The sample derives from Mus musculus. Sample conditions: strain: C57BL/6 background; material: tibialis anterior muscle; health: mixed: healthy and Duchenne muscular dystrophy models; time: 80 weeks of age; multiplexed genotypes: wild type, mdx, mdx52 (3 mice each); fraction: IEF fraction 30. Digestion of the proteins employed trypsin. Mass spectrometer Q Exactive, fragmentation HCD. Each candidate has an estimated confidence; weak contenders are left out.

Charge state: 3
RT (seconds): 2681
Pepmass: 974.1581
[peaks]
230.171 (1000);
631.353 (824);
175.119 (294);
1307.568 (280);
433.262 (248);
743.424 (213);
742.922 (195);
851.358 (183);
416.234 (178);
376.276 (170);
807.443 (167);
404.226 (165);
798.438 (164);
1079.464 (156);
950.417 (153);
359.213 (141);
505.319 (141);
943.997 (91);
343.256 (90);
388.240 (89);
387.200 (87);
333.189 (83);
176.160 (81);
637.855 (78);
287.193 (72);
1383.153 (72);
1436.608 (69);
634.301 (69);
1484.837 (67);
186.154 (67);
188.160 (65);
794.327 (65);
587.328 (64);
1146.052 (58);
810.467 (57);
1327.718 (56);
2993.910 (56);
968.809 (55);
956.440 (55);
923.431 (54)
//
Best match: [TMT6plex]-GEW[Dioxidation]C[Carbamidomethyl]GVELDEPLGK[TMT6plex]NDGAVAGTR - highly likely, 90%
Mods: a TMT 6/10/11-plex tag on the N-terminus, dioxidation on W3, carbamidomethylation on C4 and a TMT 6/10/11-plex tag on K14 | Monoisotopic mass: 2919.4438 Da | Explained intensity: 74% | Cleavages seen: 14 of 22 | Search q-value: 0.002 | Measured neutral mass: 2919.452 Da
Peak labels:
230.171: cleaved tag
631.353: y7
175.119: y1
1307.568: b9
743.424: y13^2 13C
742.922: y13^2
851.358: b5
416.234: b2
807.443: y14^2
404.226: y4
798.438: y14-18^2
1079.464: b7
950.417: b6
388.240: a2
387.200: y4-17
333.189: y3
637.855: y11^2
287.193: b1
1436.608: b10
634.301: b3
1484.837: y13
794.327: b4